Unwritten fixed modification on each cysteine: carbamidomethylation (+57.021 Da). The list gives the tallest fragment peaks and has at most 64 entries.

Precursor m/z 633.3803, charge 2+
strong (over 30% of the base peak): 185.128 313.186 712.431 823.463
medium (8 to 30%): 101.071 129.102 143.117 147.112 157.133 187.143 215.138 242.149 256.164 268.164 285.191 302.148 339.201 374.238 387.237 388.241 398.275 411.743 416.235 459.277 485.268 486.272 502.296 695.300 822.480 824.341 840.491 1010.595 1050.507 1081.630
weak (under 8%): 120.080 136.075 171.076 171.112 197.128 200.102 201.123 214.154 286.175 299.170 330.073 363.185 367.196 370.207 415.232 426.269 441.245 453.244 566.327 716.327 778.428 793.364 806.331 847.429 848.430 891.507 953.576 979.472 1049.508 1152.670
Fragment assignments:
101.071	immonium Q
129.102	y1-H2O
143.117	int(GI-CO)
147.112	y1
157.133	a2
171.112	int(GI)
185.128	b2
200.102	int(AAG)
214.154	int(IQ-CO)
242.149	int(IQ)
256.164	b3
285.191	a4
299.170	int(GIQ)
313.186	b4
339.201	int(IQP)
370.207	int(AGIQ)
374.238	y3
398.275	a5
426.269	b5
453.244	int(PIQN)
485.268	y4-NH3
502.296	y4
566.327	int(PIQNL)
712.431	y6
823.463	y7-NH3
840.491	y7
953.576	y8
1010.595	y9
1081.630	y10
1152.670	y11
Candidates, best first:
1) IAAGIQPIQNLK: 0.99
PTMs: none | Molecular formula: C57H100N16O16 | Precursor error: -3.4 ppm | Intensity explained: 62% | Backbone bonds with an ion: 9 of 11 | Termini: one end was not made by the enzyme | Residues whose order the peaks leave open: P7-I8, N10-L11

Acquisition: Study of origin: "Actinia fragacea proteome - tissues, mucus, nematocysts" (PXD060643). The sample derives from Actinia fragacea. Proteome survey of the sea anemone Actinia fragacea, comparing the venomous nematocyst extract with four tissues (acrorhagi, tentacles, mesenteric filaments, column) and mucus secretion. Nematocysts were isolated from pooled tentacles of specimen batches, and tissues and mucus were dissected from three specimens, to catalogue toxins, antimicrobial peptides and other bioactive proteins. Recorded for this sample: extract: SDT buffer protein extract, trypsin digest. Proteolysis was carried out with trypsin. Fragmentation was carried out by HCD, with Q Exactive HF as the instrument.